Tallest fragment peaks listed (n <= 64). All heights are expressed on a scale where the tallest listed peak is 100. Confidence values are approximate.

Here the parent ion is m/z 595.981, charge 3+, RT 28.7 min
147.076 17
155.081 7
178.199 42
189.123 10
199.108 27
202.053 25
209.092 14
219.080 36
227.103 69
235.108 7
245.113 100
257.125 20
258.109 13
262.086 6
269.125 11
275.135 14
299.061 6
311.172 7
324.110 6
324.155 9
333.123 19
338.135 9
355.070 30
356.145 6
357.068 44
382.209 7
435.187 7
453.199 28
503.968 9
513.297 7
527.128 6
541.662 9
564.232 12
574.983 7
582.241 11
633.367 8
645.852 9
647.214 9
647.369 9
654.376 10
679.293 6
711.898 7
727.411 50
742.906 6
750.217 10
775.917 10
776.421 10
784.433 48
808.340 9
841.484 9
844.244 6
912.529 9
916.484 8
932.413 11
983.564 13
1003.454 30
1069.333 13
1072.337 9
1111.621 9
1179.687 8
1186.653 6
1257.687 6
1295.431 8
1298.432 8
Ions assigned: 147.076 (y2), 275.135 (y3), 916.484 (y10), 1186.653 (y13), 1257.687 (y14), 727.411 (y16^2), 784.433 (y17^2), 219.080 (b2), 333.123 (b3), 257.125 (y3-H2O), 258.109 (y3-NH3), 775.917 (y17-NH3^2), 155.081 (b2-CH4SO), 269.125 (b3-CH4SO), 311.172 (int. NPV), 382.209 (int. NPVA), 776.421 (y17-NH3^2 13C)
Proposed sequence: AM[Oxidation]NPVAAAKSKAGQAVQGA [90%]
Chemical formula: C74H128N24O25S | Calculated mass: 1784.9203 Da | Intensity explained: 29% | Bonds covered: 7 of 18 | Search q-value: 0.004 | From protein: Uncharacterized protein (LOC112291085, A9RXR2) | Species: Physcomitrium patens | Measured neutral mass: 1784.921 Da | Order not fixed by the main ion series: A1-M2, P4-V5, A7-K9, S10-V16, G18-A19

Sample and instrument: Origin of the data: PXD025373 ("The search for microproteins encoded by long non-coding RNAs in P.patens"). The sample analysed here came from Physcomitrium patens. The sample: material: gametophore; extract: endogenous peptides. Enzyme field: none; sample not digested. Setup: Q Exactive HF, HCD.